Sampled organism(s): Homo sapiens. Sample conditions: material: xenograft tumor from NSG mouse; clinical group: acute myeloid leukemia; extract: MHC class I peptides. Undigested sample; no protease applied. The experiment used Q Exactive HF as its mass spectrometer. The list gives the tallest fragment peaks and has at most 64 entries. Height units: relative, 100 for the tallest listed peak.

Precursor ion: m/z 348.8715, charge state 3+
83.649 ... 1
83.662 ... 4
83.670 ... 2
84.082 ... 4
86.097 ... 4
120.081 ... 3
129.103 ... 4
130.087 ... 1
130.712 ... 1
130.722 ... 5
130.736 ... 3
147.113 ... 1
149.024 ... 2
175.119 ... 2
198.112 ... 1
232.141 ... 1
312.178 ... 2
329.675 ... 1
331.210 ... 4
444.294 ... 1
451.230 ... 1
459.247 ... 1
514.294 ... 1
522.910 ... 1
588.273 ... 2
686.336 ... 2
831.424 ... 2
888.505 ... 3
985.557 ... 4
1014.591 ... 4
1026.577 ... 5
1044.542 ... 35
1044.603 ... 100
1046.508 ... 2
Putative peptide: RRNSSIVGR (prob. 90%)
Mods: none
Chemical formula: C41H77N19O13
Precursor mass error: -2.1 ppm
Intensity explained: 54%
Bonds covered: 5 of 8
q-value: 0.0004
From protein: Dedicator of cytokinesis protein 7 (DOCK7, Q96N67)
Species: Homo sapiens
Observed mass: 1043.593 Da
Order taken from the database: R2-S5
Peak assignments: immonium L/I at 86.097 | y1+ at 175.119 | y2+ at 232.141 | y3+ at 331.210 | y4+ at 444.294 | y8+ at 888.505 | precursor+ at 1044.603